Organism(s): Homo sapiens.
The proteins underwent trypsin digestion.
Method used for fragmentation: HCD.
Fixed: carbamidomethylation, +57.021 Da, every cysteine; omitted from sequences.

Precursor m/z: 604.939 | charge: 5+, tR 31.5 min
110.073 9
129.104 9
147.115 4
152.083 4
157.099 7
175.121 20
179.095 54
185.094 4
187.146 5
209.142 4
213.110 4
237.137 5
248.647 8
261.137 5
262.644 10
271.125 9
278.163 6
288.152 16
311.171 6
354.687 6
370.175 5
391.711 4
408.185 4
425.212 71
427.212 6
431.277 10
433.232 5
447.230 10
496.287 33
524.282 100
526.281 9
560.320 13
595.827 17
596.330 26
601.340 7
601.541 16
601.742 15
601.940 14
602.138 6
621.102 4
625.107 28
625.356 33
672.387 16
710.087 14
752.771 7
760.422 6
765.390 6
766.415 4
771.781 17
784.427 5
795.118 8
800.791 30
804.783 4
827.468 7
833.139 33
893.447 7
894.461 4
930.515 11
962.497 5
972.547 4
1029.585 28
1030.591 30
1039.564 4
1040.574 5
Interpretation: MRHVPSGQIMAVKRIRATVNSQEQKR (prob. 90%)
Modifications: none; Formula: C126H222N46O36S2; Calculated monoisotopic mass: 3019.6396 Da; Intensity explained: 60%; From protein: Dual specificity mitogen-activated protein kinase kinase 6 (MAP2K6, P52564); Protein's organism: Homo sapiens
Annotated peaks:
110.073 9 immonium H
129.104 9 ?
147.115 4 ?
152.083 4 ?
157.099 7 int(PS-28)
175.121 20 y1
179.095 54 ?
185.094 4 int(PS)
187.146 5 ?
209.142 4 int(HV-28)
213.110 4 b3^2+
237.137 5 int(HV)
248.647 8 ?
261.137 5 ?
262.644 10 b4^2+
271.125 9 b2-17
278.163 6 ?
288.152 16 b2
311.171 6 b5^2+
354.687 6 b6^2+
370.175 5 int(PSGQ)
391.711 4 ?
408.185 4 b3-17
425.212 71 b3
427.212 6 ?
431.277 10 y3
433.232 5 ?
447.230 10 b8^2+
496.287 33 a4
524.282 100 b4
526.281 9 ?
560.320 13 y4
595.827 17 ?
596.330 26 ?
601.340 7 prec-18^5+
601.541 16 prec-17^5+
601.742 15 prec-17^5+ isotope
601.940 14 prec-17^5+ 2nd isotope
602.138 6 prec-17^5+ 3rd isotope
621.102 4 ?
625.107 28 ?
625.356 33 ?
672.387 16 y17^3+
710.087 14 y18^3+
752.771 7 y19^3+
760.422 6 ?
765.390 6 b7
766.415 4 ?
771.781 17 y20^3+
784.427 5 ?
795.118 8 ?
800.791 30 y21^3+
804.783 4 ?
827.468 7 ?
833.139 33 y22^3+
893.447 7 b8
894.461 4 ?
930.515 11 ?
962.497 5 ?
972.547 4 ?
1029.585 28 ?
1030.591 30 ?
1039.564 4 ?
1040.574 5 ?